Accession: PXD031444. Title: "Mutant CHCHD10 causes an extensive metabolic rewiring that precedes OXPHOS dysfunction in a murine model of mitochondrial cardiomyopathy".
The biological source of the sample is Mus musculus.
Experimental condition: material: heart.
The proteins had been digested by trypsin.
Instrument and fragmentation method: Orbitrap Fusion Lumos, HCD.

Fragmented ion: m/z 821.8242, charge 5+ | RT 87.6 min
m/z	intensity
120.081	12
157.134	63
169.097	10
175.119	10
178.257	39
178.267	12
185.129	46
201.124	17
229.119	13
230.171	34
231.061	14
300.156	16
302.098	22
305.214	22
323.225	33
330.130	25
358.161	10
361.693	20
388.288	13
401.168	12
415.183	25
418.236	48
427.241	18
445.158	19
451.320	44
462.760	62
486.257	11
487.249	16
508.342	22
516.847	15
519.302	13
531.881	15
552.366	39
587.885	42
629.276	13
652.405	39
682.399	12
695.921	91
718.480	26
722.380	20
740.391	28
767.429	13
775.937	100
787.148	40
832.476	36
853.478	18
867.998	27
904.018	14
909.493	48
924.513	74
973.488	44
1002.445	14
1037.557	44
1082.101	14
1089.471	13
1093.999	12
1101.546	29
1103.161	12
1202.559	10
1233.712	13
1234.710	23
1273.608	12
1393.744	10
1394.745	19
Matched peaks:
451.320  y1 +K[+304.2071]
516.847  y6++
552.366  y7++ +A
587.885  y8++ +A
652.405  y9++ +E
695.921  y10++ +S
775.937  y11++ +C[+57.0215]
832.476  y12++ +L
867.998  y13++ +A
185.129  b2 +LA
300.156  b3 +D
415.183  b4 +D
629.276  b6 +VD
1093.999  b21++
767.429  y11-NH3++
157.134  a2
302.098  internal ADD
330.130  internal DDV
358.161  internal DLE
401.168  internal ADDV
445.158  internal DDVD
305.214  cleaved tag
First choice: LADDVDLEQVANETHGHVGADLAALC[+57.0215]SEAALQAIRK[+304.2071] (prob. 0.90)
Mods: carbamidomethylation on C26 and a TMTpro tag on K36 | Monoisotopic mass: 4104.0871 Da | Bonds covered: 14 of 35 | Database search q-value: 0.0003 | Organism: Mus musculus | Observed mass: 4104.085 Da